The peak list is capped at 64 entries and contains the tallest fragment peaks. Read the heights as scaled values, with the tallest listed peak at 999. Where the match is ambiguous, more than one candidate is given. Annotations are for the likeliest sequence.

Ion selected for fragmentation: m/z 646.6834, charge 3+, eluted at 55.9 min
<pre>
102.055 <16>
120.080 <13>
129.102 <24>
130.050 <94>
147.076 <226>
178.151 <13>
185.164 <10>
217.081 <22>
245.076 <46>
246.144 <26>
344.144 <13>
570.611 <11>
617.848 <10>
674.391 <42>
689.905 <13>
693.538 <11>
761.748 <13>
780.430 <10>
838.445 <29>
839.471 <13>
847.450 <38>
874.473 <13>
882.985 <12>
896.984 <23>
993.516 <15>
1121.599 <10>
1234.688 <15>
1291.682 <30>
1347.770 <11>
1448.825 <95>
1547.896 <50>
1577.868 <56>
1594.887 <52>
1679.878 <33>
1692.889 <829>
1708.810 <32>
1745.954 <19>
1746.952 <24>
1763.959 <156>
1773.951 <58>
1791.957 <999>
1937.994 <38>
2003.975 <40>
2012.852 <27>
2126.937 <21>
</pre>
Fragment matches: E immonium 102.055, F immonium 120.080, y1-NH3 130.050, y1 147.076, a2 217.081, b2 245.076, y2 246.144, b3 344.144, b10^2 617.848, b11^2 674.391, b13-H2O^2 780.430, b8 993.516, b9 1121.599, b10 1234.688, b11 1347.770, b12 1448.825, b13 1577.868, y13 1594.887, b14 1692.889, a15 1763.959, b15-H2O 1773.951, b15 1791.957
Proposed sequence: DEVAFRKFKLITEDVQ, probability 99%
Elemental formula: C88H140N22O27 | Calculated monoisotopic mass: 1937.0258 Da | Error: +1.3 ppm | Cleavages seen: 10 of 15 | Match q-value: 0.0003 | Observed mass: 1937.028 Da | Residues the ladder does not order: D1-E2, A4-F8

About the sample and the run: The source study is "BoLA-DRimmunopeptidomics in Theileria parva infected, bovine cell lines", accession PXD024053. The analysed material came from Bos taurus. Note that the peptides were measured with no protease digestion.